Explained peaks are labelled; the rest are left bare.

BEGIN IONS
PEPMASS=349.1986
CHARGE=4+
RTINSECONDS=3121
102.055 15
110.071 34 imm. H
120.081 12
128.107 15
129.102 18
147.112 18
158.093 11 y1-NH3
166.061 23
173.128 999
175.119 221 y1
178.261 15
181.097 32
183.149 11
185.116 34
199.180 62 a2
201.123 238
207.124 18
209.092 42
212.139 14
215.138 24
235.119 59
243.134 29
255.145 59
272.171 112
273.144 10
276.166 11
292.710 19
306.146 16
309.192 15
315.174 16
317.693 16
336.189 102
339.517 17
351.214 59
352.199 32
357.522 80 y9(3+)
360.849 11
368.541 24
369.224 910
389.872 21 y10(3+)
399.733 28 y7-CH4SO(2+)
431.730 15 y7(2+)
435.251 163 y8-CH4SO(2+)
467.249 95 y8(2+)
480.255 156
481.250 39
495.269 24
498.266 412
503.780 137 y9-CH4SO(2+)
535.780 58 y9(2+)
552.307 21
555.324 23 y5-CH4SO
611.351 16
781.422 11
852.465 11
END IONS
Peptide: LLPHASRPIM(+15.99)SR
Reliability: probable, 90%
Other contenders: n/a
Modifications: oxidation on M10 | Molecular formula: C60H104N20O16S | Precursor error: -0.5 ppm | Intensity explained: 20% | Cleavages seen: 5 of 11 | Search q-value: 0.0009 | Observed mass: 1392.765 Da

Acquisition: The sample: organism: Saccharomyces cerevisiae. The protease here was trypsin. Fragmentation was done with HCD.